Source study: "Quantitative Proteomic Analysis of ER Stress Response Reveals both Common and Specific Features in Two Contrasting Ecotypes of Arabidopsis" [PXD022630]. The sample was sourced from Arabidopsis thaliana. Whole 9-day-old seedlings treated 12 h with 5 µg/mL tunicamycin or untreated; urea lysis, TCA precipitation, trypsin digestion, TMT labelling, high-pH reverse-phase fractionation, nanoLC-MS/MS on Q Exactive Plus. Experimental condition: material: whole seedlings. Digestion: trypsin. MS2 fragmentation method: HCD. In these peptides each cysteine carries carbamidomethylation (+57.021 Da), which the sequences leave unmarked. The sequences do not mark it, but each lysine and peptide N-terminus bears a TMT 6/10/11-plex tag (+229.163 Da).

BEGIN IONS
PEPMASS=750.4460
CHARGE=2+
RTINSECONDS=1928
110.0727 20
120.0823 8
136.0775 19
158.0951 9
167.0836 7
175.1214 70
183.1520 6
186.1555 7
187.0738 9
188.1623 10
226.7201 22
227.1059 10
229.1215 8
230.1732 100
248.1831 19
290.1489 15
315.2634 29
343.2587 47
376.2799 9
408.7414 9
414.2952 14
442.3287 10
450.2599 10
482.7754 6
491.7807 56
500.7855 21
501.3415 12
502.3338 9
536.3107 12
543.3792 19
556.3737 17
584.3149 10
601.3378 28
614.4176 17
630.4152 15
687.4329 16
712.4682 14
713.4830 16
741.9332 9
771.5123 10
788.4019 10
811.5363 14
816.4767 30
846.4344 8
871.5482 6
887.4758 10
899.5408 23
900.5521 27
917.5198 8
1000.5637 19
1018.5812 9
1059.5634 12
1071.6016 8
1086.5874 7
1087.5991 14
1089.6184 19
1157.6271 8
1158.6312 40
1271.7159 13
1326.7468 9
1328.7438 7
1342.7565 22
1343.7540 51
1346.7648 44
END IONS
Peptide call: LASLVGEPLSER
Confidence: 0.99
Chemical formula: C63[13C]4H115N16[15N]O21
Precursor error: +14.4 ppm
Bonds covered: 6 of 11
Measured neutral mass: 1498.877 Da
Order not shown by the fragments: S3-L4, G6-E7, P8-E11
Annotated peaks: 158.0951 -> y1-NH3, 175.1214 -> y1, 230.1732 -> intact tag, 315.2634 -> a1, 343.2587 -> b1, 414.2952 -> b2, 584.3149 -> y5-NH3, 601.3378 -> y5, 614.4176 -> b4, 713.4830 -> b5, 741.9332 -> precursor-NH3(2+), 871.5482 -> a7, 899.5408 -> b7, 1086.5874 -> y10, 1157.6271 -> y11